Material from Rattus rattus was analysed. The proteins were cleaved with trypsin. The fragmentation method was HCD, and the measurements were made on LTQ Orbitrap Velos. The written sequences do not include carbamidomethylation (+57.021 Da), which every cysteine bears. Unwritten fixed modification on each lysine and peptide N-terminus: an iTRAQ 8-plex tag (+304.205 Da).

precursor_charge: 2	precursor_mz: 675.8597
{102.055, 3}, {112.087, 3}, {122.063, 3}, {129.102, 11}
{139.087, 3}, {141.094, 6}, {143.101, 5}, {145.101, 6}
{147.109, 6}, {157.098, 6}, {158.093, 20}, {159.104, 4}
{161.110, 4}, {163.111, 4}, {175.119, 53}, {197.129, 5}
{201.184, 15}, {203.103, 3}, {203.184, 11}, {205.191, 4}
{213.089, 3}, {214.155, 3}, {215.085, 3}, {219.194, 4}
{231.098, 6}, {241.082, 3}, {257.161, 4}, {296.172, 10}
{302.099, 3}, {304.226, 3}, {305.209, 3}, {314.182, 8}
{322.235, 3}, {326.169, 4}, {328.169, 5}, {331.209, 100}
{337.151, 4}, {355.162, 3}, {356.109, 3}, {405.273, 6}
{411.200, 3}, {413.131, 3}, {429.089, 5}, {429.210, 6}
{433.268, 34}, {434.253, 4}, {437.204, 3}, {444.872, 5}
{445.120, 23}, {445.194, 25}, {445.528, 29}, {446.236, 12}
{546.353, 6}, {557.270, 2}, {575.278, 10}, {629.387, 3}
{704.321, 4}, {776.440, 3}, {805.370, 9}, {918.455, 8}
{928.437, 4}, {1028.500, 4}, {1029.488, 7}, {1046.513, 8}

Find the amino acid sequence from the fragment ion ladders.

The precursor ion at m/z 675.8597 carries charge 2+, so its neutral mass is 1349.705 Da.

y-ion ladder, read starting at the C-terminus, from H2O plus a proton (19.018):
y1 175.119: +156.101 = R
y? 331.209: +156.090 = a gap consistent with R, or G + V
y? 446.236: +115.027 = D
y? 575.278: +129.042 = E
y? 704.321: +129.043 = E
y? 805.370: +101.049 = T
y? 918.455: +113.085 = L/I
From the final y ion to the full peptide (MH+): 432.26 = Q with the terminal +304.21

Stepping through the b ions from the N-terminus, beginning from a proton (1.007):
b1 433.268: +432.261 = Q with the terminal +304.21
b2 546.353: +113.085 = L/I
b4 776.440: +230.087 = a gap consistent with E + T

Putting the steps together: QLTEED[156.090 Da]R. This is not a full sequence. Leu and Ile weigh the same, so both are written L.

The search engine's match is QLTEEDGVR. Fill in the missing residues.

156.090: GV, 156.090 by calculation
Peptide mass: 1349.709 Da (calculated).

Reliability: very strong, 99%
Peak annotations:
y1 175.119
y3 331.209
y4 446.236
y5 575.278
y6 704.321
y7 805.370
y8 918.455
b1 433.268
b2 546.353
b4 776.440
y1-NH3 158.093
y2-NH3 257.161
y3-NH3 314.182
y4-NH3 429.210
y5-H2O 557.270
b3-H2O 629.387
a1 405.273
int. GV-CO 129.102
int. GV 157.098
int. TE-CO 203.103
int. TE-H2O 213.089
int. TE 231.098
int. EDG 302.099
immonium E 102.055
immonium R-NH3 112.087
tag ion 305.209